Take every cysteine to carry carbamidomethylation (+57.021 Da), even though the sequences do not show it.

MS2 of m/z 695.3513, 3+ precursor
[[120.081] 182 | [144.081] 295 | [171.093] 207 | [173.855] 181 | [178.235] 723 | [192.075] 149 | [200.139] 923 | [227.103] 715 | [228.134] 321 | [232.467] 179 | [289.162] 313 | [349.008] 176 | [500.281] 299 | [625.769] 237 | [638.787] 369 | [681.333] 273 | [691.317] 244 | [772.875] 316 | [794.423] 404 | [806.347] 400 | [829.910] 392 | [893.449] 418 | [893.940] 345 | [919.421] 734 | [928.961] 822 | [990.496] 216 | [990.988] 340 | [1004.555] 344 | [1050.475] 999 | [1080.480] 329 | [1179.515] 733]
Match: NLAQITTSDNPLLNQYTR with a sodium ion in place of a proton (+21.982 Da) (unlocalised) [40%]; else something else [60%]
Neutral mass: 2083.032 Da
Fragment assignments:
a2	200.139
b2	228.134
y5	681.333
y13++	772.875
y6	794.423
y15++	893.449
y16++	928.961
y8	1004.555
b10	1080.480

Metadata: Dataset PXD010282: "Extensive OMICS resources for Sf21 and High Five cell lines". Organisms in this study: Spodoptera frugiperda and Trichoplusia ni. Proteolysis was carried out with trypsin. Fragment peaks have been charge-reduced to 1+ wherever their charge could be determined.